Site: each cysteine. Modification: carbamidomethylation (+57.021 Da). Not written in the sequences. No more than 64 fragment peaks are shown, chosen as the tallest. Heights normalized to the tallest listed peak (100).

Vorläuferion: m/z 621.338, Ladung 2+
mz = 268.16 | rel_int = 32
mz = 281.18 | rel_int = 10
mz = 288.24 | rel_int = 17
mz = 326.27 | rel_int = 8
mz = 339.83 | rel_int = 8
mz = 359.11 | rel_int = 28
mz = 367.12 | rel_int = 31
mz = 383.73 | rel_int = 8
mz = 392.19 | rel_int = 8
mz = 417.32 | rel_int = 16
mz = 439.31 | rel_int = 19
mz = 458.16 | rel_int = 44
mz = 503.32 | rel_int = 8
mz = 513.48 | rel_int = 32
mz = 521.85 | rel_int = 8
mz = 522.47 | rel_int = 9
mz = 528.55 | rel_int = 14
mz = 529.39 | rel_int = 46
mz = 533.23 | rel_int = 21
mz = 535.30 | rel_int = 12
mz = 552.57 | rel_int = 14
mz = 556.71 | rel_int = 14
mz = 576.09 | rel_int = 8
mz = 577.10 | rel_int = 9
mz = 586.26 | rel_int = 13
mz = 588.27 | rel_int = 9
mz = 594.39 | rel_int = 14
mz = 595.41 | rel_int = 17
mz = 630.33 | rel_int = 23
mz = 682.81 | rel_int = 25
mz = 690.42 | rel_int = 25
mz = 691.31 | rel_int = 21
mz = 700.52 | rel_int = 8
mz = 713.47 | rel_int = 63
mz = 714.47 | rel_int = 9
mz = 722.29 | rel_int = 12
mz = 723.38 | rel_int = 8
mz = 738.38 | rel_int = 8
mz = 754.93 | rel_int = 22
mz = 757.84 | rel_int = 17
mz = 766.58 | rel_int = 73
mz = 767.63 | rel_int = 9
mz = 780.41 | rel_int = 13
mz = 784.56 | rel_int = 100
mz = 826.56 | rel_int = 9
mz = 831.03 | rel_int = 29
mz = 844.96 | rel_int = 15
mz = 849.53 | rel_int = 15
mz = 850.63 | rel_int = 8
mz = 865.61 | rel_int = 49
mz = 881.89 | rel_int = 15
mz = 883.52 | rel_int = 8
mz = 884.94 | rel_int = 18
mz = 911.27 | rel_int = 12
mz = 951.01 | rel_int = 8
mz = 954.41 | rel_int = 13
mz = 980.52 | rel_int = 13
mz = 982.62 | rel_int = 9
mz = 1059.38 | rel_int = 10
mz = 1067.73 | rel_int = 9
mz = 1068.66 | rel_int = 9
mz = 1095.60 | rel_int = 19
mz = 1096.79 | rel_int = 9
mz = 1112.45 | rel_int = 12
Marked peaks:
* 288.24 = y2+ +LR
* 713.47 = y6+
* 784.56 = y7+ +A
* 883.52 = y8+ +V
* 522.47 = y9++ +C
* 359.11 = b3+ +(+27.99)-GLC
* 458.16 = b4+ +V
* 529.39 = b5+ +A
* 630.33 = b6+ +T
* 826.56 = b8+ +PV
* 954.41 = b9+ +Q
* 1067.73 = b10+ +L
* 595.41 = y5-NH3+
* 513.48 = y9-H2O++
* 714.47 = y6+ M+1
Putative IDs:
#1 (+27.99)-GLCVATPVQLR - high, 90%
Modifications: formylation on the N-terminus; Formula: C53H92N16O16S; Share of listed intensity explained: 36%; Bonds covered: 8 of 10; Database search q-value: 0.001; Observed mass: 1240.661 Da; Residues the ladder does not order: G1-L2, P7-V8

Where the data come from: Organism of origin: Homo sapiens. Sample conditions: material: blood plasma, immunodepleted of 14 abundant proteins. Digestion was done with trypsin. Fragmentation by CID; spectra measured on LTQ Orbitrap Elite. Fragment tolerance: 0.5 m/z.